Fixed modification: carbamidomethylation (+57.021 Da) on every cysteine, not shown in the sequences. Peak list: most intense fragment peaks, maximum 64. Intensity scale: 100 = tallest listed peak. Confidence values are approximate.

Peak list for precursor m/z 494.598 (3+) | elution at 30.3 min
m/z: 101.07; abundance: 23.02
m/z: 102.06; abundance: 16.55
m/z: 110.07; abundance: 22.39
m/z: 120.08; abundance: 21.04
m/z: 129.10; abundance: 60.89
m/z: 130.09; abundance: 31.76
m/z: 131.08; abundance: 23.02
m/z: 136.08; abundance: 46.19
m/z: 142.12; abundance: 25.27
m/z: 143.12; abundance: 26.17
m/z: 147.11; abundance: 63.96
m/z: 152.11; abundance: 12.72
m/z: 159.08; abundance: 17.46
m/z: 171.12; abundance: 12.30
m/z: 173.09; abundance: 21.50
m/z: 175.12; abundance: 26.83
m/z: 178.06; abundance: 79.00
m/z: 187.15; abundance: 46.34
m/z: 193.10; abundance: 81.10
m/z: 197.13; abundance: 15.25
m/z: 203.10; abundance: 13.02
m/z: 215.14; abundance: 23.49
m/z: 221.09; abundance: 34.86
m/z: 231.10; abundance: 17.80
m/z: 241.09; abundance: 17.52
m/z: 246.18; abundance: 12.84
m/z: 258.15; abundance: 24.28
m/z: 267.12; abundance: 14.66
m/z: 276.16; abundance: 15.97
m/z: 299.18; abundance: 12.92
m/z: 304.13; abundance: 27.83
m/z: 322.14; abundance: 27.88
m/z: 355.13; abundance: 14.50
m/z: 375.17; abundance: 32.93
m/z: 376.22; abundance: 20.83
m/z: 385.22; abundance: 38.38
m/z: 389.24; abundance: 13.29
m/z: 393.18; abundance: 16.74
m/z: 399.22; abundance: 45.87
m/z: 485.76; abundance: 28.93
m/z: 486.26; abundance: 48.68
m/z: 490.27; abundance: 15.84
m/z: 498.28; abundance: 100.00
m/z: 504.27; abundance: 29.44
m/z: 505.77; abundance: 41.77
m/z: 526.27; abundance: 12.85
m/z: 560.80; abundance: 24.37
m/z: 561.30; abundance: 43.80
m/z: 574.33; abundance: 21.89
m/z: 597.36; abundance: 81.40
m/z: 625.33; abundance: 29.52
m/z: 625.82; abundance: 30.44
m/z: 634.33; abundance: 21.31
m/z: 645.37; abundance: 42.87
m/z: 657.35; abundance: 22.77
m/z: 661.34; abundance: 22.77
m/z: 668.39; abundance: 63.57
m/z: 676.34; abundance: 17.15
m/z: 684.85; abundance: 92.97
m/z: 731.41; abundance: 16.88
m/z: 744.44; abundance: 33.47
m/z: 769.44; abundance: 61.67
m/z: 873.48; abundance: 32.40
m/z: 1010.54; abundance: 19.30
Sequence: LTEQHEVAGQLEK
Probability correct: 0.99
Lower-ranked matches: none in contention
PTMs: none
Monoisotopic mass: 1480.7522 Da
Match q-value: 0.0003
Organism: Carnobacterium maltaromaticum
Measured neutral mass: 1480.772 Da
Order not fixed by the main ion series: E3-Q4, G9-Q10
Fragment matches: [(101.07, "immonium Q"), (102.06, "immonium E"), (110.07, "immonium H"), (129.10, "y1-H2O"), (130.09, "y1-NH3"), (147.11, "y1"), (187.15, "a2"), (197.13, "b2-H2O"), (215.14, "b2"), (258.15, "y2-H2O"), (276.16, "y2"), (389.24, "y3"), (505.77, "y9 2+"), (560.80, "y10-H2O 2+"), (574.33, "y5"), (634.33, "y11 2+"), (645.37, "y6"), (676.34, "y12-NH3 2+"), (684.85, "y12 2+"), (744.44, "y7"), (873.48, "y8"), (1010.54, "y9")]

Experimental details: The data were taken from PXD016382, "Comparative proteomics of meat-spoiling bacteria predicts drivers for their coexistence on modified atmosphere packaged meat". Sample conditions: material: bacterial cells; medium: meat simulation medium; time: exponential growth phase. For digestion, trypsin was used. The mass spectrometer used was Q Exactive HF-X, with HCD as the fragmentation method.